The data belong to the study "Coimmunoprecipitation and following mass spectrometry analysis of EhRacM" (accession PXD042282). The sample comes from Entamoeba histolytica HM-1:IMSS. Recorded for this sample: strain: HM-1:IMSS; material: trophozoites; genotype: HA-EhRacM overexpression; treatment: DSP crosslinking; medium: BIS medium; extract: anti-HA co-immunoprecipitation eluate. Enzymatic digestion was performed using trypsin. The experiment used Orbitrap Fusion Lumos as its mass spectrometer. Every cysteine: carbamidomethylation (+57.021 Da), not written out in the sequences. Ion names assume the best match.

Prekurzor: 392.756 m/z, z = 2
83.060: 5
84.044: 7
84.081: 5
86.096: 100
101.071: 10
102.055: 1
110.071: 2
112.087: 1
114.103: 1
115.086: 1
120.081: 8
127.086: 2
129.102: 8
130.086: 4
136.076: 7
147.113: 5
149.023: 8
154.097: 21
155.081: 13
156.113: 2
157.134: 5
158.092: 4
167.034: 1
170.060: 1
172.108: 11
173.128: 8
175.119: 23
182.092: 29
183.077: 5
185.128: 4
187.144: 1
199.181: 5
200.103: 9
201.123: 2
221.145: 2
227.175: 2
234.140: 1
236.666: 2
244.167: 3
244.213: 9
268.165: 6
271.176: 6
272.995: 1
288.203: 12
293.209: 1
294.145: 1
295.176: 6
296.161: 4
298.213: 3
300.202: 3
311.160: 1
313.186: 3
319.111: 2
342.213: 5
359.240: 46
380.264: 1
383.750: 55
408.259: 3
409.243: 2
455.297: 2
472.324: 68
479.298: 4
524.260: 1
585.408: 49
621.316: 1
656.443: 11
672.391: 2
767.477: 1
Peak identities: 175.119 = y1+ +R, 288.203 = y2+ +L, 359.240 = y3+ +A, 472.324 = y4+ +L, 236.666 = y4++, 585.408 = y5+ +I, 293.209 = y5++, 656.443 = y6+ +A, 200.103 = b2+ +QA, 313.186 = b3+ +I, 158.092 = y1-NH3+, 271.176 = y2-NH3+, 342.213 = y3-NH3+, 455.297 = y4-NH3+, 182.092 = b2-H2O+, 183.077 = b2-NH3+, 295.176 = b3-H2O+, 296.161 = b3-NH3+, 408.259 = b4-H2O+, 409.243 = b4-NH3+, 479.298 = b5-H2O+, 101.071 = a1+, 172.108 = a2+, 383.750 = precursor-H2O++, 157.134 = int. AI-CO, 185.128 = int. AI, 199.181 = int. IL-CO, 227.175 = int. IL, 298.213 = int. AIL, 84.044 = Imm-Q-NH3, 86.096 = Imm-L/I, 112.087 = Imm-R-NH3
Peptide call: QAILALR
Probability correct: 99%
PTMs: none; Calculated monoisotopic mass: 783.4967 Da; Explained intensity: 78%; Bonds covered: 6 of 6; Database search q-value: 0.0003; Precursor neutral mass: 783.497 Da